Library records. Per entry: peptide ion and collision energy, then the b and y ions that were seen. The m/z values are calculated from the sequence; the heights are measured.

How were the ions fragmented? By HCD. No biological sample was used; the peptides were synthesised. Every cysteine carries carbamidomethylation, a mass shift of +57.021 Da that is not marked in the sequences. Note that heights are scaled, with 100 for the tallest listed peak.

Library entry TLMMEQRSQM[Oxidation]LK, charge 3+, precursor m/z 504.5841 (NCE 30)
147.113|8[y1] 215.139|23[b2] 260.197|4[y2] 346.180|1[b3] 407.232|1[y3] 453.745|6[y7^2+] 518.266|7[y8^2+] 583.786|28[y9^2+]
649.307|100[y10^2+] 705.849|9[y11^2+] 906.483|1[y7] 1035.525|2[y8] 1166.566|1[y9]

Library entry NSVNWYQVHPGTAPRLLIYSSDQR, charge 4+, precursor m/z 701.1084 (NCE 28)
175.119|3[y1] 202.082|42[b2] 301.151|29[b3] 303.178|59[y2] 415.194|5[b4] 418.204|2[y3] 558.637|7[y15^3+] 601.273|4[b5]
604.323|10[y16^3+] 637.346|3[y17^3+] 674.373|14[y11^2+] 680.032|13[y18^3+] 709.891|2[y12^2+] 734.387|57[y19^3+] 788.926|5[y14^2+] 796.413|43[y20^3+]
834.428|100[y21^3+] 837.452|67[y15^2+] 867.450|43[y22^3+] 876.438|2[b23^3+] 896.461|6[y23^3+] 905.982|29[y16^2+] 955.516|13[y17^2+] 1019.545|13[y18^2+]
1101.077|17[y19^2+]

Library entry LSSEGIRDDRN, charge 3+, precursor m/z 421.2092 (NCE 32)
133.061|2[y1] 201.123|5[b2] 289.162|11[y2] 338.162|1[y5^2+] 394.704|1[y6^2+] 404.189|22[y3] 423.215|16[y7^2+] 487.736|4[y8^2+]
519.216|4[y4] 531.252|41[y9^2+] 574.768|100[y10^2+]

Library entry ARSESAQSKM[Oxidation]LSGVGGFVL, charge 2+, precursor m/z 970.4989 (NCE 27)
132.102|3[y1] 228.146|7[b2] 231.170|9[y2] 444.220|19[b4] 531.252|11[b5] 546.759|7[b10^2+] 602.289|25[b6] 603.301|10[b11^2+]
648.372|10[y7] 675.328|8[b13^2+] 724.862|32[b14^2+] 730.348|61[b7] 735.404|10[y8] 753.372|10[b15^2+] 781.883|18[b16^2+] 817.380|34[b8]
855.417|67[b17^2+] 904.952|100[b18^2+] 945.475|39[b9] 1092.510|23[b10] 1205.594|16[b11] 1292.626|17[b12] 1349.648|9[b13] 1448.716|12[b14]

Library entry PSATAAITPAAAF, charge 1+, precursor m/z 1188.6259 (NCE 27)
166.086|1[y1] 185.092|2[b2] 237.123|1[y2] 256.129|9[b3] 357.177|21[b4] 428.214|23[b5] 476.250|52[y5] 499.251|100[b6]
577.298|43[y6] 612.335|70[b7] 690.382|3[y7] 713.383|94[b8] 761.419|4[y8] 810.436|6[b9] 832.456|2[y9] 881.473|13[b10]
933.504|2[y10] 952.510|21[b11] 1023.547|19[b12]

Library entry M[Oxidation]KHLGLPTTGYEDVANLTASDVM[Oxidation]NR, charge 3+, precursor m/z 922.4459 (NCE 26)
175.119|6[y1] 276.138|7[b2] 289.162|5[y2] 436.197|5[y3] 526.281|6[b4] 526.781|4[b10^2+] 535.266|15[y4] 608.313|5[b11^2+]
650.293|14[y5] 672.834|11[b12^2+] 696.386|26[b6] 730.348|31[b13^2+] 737.325|37[y6] 779.882|34[b14^2+] 808.362|54[y7] 815.401|18[b15^2+]
872.422|31[b16^2+] 894.487|4[b8] 909.409|100[y8] 928.964|28[b17^2+] 979.488|5[b18^2+] 1015.007|5[b19^2+] 1022.494|23[y9] 1120.529|5[y21^2+]
1136.536|32[y10] 1207.574|32[y11] 1215.619|5[b11] 1421.669|6[y13] 1459.689|4[b13] 1629.794|5[b15]

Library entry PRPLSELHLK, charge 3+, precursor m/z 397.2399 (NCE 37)
127.584|3[b2^2+] 147.113|25[y1] 176.111|3[b3^2+] 199.132|6[y3^2+] 232.653|3[b4^2+] 254.161|100[b2] 255.674|3[y4^2+] 260.197|22[y2]
276.169|3[b5^2+] 340.690|2[b6^2+] 351.214|11[b3] 397.256|28[y3] 464.298|25[b4] 465.761|1[b8^2+] 510.340|11[y4] 522.303|2[b9^2+]
546.830|1[y9^2+] 551.330|12[b5] 639.382|4[y5] 680.373|47[b6] 726.414|9[y6] 793.457|18[b7] 839.499|2[y7]

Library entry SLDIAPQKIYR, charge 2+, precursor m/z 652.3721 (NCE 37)
175.119|13[y1] 201.123|57[b2] 316.150|88[b3] 338.182|7[y2] 354.214|12[y5^2+] 402.740|23[y6^2+] 429.234|4[b4] 438.259|8[y7^2+]
451.266|8[y3] 494.801|1[y8^2+] 500.271|1[b5] 552.314|2[y9^2+] 579.361|13[y4] 707.420|10[y5] 804.473|100[y6] 875.510|51[y7]
988.594|15[y8] 1103.621|23[y9]

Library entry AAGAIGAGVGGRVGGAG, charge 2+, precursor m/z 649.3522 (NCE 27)
147.076|3[y2] 200.103|11[b3] 261.119|3[y4] 271.140|46[b4] 360.188|4[y5] 384.224|18[b5] 441.246|9[b6] 512.283|12[b7]
514.286|8[y13^2+] 569.304|9[b8] 573.310|5[y7] 576.318|4[b15^2+] 578.315|6[y15^2+] 611.836|11[b16^2+] 630.332|48[y8] 668.373|12[b9]
729.400|11[y9] 786.422|45[y10] 857.459|17[y11] 914.480|100[y12] 1027.564|22[y13]

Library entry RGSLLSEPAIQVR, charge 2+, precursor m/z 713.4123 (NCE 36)
175.119|73[y1] 274.187|10[y2] 301.162|3[b3] 414.246|5[b4] 420.732|11[b8^2+] 456.251|4[b9^2+] 527.330|6[b5] 614.362|6[b6]
683.420|100[y6] 743.405|80[b7] 812.462|11[y7] 899.495|41[y8] 911.495|60[b9] 1012.579|18[y9] 1024.579|29[b10] 1152.637|26[b11]
1212.695|10[y11] 1251.706|13[b12] 1269.716|30[y12]

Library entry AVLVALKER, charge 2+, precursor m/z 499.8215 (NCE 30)
171.113|50[b2] 175.119|10[y1] 273.174|1[y4^2+] 284.197|54[b3] 304.162|5[y2] 308.692|12[y5^2+] 358.227|26[y6^2+] 383.265|8[b4]
414.769|67[y7^2+] 432.257|15[y3] 454.302|5[b5] 464.303|11[y8^2+] 545.341|28[y4] 567.386|1[b6] 616.378|100[y5] 715.446|71[y6]
824.524|1[b8] 828.530|65[y7]

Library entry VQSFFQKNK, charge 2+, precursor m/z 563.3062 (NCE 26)
147.113|6[y1] 228.134|48[b2] 261.156|8[y2] 315.166|8[b3] 389.251|6[y3] 406.227|1[y6^2+] 449.743|9[y7^2+] 462.235|1[b4]
513.772|27[y8^2+] 517.309|6[y4] 609.303|2[b5] 664.378|12[y5] 737.362|1[b6] 811.446|14[y6] 865.457|2[b7] 898.478|100[y7]
979.500|4[b8] 1026.537|3[y8]